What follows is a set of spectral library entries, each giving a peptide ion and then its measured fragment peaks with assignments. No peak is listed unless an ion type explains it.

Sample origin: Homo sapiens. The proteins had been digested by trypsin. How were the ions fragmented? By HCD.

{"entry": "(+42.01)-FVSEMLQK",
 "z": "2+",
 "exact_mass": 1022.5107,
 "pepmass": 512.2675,
 "mass_to_charge": [120.082, 129.103, 130.088, 147.114, 159.114, 162.093, 169.099, 187.109, 190.088, 217.084, 217.139, 242.152, 245.133, 257.163, 258.146, 261.092, 275.173, 289.157, 298.142, 316.153, 348.125, 358.179, 373.193, 388.259, 461.210, 487.221, 519.300, 648.344, 717.371, 735.376, 834.445],
 "intensity": [42, 8, 5, 8, 7, 30, 3, 6, 11, 18, 4, 6, 3, 11, 18, 3, 17, 12, 5, 4, 22, 6, 4, 12, 9, 6, 17, 23, 3, 100, 21],
 "ion": ["imm. F", "y1-H2O", "y1-NH3", "y1", "internal-VS-CO", "a1", "internal-VS-H2O", "internal-VS", "b1", "internal-SE", "internal-ML-CO", "internal-LQ", "internal-ML", "y2-H2O", "y2-NH3", "internal-EM", "y2", "b2", "internal-VSE-H2O", "internal-VSE", "internal-SEM", "b3-H2O", "internal-MLQ", "y3", "internal-SEML", "b4-H2O", "y4", "y5", "y6-H2O", "y6", "y7"]}
Probability: 99%